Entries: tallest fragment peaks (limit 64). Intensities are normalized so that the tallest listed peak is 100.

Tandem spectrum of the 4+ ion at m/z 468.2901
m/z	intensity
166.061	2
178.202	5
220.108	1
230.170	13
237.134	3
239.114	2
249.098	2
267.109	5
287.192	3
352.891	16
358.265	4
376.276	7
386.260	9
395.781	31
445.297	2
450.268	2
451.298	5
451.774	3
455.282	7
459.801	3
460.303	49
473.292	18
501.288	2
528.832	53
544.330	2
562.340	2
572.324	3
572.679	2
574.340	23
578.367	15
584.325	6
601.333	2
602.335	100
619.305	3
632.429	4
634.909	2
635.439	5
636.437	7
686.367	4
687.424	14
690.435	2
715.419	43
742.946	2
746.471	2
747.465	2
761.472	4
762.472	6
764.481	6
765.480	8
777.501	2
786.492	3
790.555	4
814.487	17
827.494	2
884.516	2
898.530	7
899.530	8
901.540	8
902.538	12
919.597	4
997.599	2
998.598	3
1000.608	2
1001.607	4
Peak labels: tag ion (230.170), int VH (237.134), int HE-CO (239.114), int HE-H2O (249.098), int HE (267.109), b1+ (287.192), y5+++ (352.891), a2+ (358.265), y1+ (376.276), b2+ (386.260), y3++ (395.781), a3+ (445.297), y4-H2O++ (451.298), b3-H2O+ (455.282), y4++ (460.303), b3+ (473.292), y5++ (528.832), int EGK(tmt) (544.330), a4+ (574.340), y6++ (578.367), b4-H2O+ (584.325), b4+ (602.335), y7++ (634.909), a5+ (687.424), b5+ (715.419), y9++ (742.946), a6+ (786.492), y3+ (790.555), b6+ (814.487), y4+ (919.597)
Peptide call: (tmt)-GVSEIVHEGK(tmt)K(tmt) [0.99]
PTMs: a TMT 6/10/11-plex tag on the N-terminus, a TMT 6/10/11-plex tag on K10 and a TMT 6/10/11-plex tag on K11 | Molecular formula: C75[13C]12H147N18[15N]3O23 | Precursor mass error: +1.1 ppm | Intensity explained: 78% | Cleavages seen: 9 of 10 | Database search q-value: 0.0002 | Protein: Fatty acid-binding protein, liver (Fabp1, P12710) | Protein positions: 37-47 | Protein's organism: Mus musculus | Measured neutral mass: 1869.131 Da

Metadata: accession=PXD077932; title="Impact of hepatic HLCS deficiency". The sample was prepared from Mus musculus. Sample details: run type: fraction series; material: liver; genotype: Hlcs floxed; time: 24 h fasted; tmt mix: eGFP-injected control and iCre-injected Hlcs liver knockout; fraction: 6. Proteolysis: trypsin. How were the spectra acquired? On Orbitrap Fusion Lumos, using HCD.